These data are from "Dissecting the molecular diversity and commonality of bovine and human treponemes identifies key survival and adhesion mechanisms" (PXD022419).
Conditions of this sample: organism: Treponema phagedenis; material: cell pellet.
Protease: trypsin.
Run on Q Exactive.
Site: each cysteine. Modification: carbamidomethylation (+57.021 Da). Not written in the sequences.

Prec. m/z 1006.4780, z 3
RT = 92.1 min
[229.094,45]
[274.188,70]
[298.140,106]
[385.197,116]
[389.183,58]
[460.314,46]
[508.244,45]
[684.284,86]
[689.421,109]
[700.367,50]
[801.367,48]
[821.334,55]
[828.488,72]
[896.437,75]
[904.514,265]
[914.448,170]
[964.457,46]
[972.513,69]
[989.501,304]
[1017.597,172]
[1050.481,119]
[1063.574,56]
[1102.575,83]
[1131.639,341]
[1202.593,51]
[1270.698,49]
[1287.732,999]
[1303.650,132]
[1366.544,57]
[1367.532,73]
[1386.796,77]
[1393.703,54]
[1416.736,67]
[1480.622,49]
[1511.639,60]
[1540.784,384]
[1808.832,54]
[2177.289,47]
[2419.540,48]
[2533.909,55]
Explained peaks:
- y4, 508.244
- y9, 1050.481
- y13, 1511.639
- y16, 1808.832
- b13, 1393.703
- y17-H2O²⁺, 964.457
- b3-H2O, 298.140
Likeliest peptide: DSLQAEIDSIHALLSENMDEINAMETK
Certainty: 0.60
Observed mass: 3016.412 Da